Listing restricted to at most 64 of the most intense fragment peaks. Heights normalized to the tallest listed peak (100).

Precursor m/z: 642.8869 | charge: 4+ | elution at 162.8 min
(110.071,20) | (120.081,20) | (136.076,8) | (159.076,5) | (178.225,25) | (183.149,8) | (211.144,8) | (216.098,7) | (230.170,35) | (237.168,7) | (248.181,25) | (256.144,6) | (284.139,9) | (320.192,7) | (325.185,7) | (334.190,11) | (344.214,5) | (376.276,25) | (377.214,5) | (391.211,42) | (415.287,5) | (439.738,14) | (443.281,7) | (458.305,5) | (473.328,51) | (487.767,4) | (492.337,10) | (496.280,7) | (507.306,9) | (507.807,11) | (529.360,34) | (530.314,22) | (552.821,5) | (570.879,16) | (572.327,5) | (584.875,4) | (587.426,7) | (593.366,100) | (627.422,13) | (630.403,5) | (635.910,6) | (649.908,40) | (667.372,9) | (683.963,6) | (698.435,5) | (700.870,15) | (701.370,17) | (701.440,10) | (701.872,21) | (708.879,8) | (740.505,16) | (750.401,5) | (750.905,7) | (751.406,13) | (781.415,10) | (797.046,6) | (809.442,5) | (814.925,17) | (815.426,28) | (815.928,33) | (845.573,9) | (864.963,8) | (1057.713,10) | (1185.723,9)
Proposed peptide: (tmt)-NVSHNPLLLLT(ph)PQK(tmt)VK(tmt)
Probability correct: 99%
Molecular formula: C106[13C]12H202N26[15N]3O31P
Matched intensity: 36%
Bond coverage: 10 of 15
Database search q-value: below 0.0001
From protein: Cytosolic phospholipase A2 (Pla2g4a, P47713)
Location: 258-273
Species: Mus musculus
Precursor neutral mass: 2567.518 Da
Order not fixed by the main ion series: L9-T11, P12-V15
Labelled peaks:
(110.071,20) = imm. H | (120.081,20) = ? | (136.076,8) = ? | (159.076,5) = ? | (178.225,25) = ? | (183.149,8) = ? | (211.144,8) = ? | (216.098,7) = ? | (230.170,35) = cleaved tag | (237.168,7) = ? | (248.181,25) = ? | (256.144,6) = ? | (284.139,9) = ? | (320.192,7) = ? | (325.185,7) = b4-H2O++ | (334.190,11) = b4++ | (344.214,5) = b1 | (376.276,25) = y1 | (377.214,5) = ? | (391.211,42) = b5++ | (415.287,5) = a2 | (439.738,14) = b6++ | (443.281,7) = b2 | (458.305,5) = ? | (473.328,51) = ? | (487.767,4) = b7-NH3++ | (492.337,10) = ? | (496.280,7) = b7++ | (507.306,9) = ? | (507.807,11) = ? | (529.360,34) = y5++ | (530.314,22) = b3 | (552.821,5) = b8++ | (570.879,16) = y6-H3PO4++ | (572.327,5) = ? | (584.875,4) = ? | (587.426,7) = ? | (593.366,100) = ? | (627.422,13) = y7-H3PO4++ | (630.403,5) = ? | (635.910,6) = ? | (649.908,40) = ? | (667.372,9) = b4 | (683.963,6) = y8-H3PO4++ | (698.435,5) = ? | (700.870,15) = ? | (701.370,17) = ? | (701.440,10) = ? | (701.872,21) = ? | (708.879,8) = ? | (740.505,16) = y9-H3PO4++ | (750.401,5) = ? | (750.905,7) = ? | (751.406,13) = ? | (781.415,10) = b5 | (797.046,6) = y10-H3PO4++ | (809.442,5) = ? | (814.925,17) = ? | (815.426,28) = ? | (815.928,33) = ? | (845.573,9) = y11-H3PO4++ | (864.963,8) = ? | (1057.713,10) = y5 | (1185.723,9) = ?

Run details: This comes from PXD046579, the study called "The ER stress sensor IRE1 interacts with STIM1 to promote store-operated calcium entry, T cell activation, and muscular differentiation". Species of origin: Mus musculus. Sample conditions: strain: mouse embryonic fibroblasts; material: cells; medium: 25 mM glucose medium; extract: Fe-NTA phosphopeptide enrichment; mixed genotypes: IRE1 knockout and IRE1 knockout with IRE1-HA re-expression. Proteolysis was carried out with trypsin. Precursors were fragmented using HCD; instrument: Orbitrap Fusion Lumos.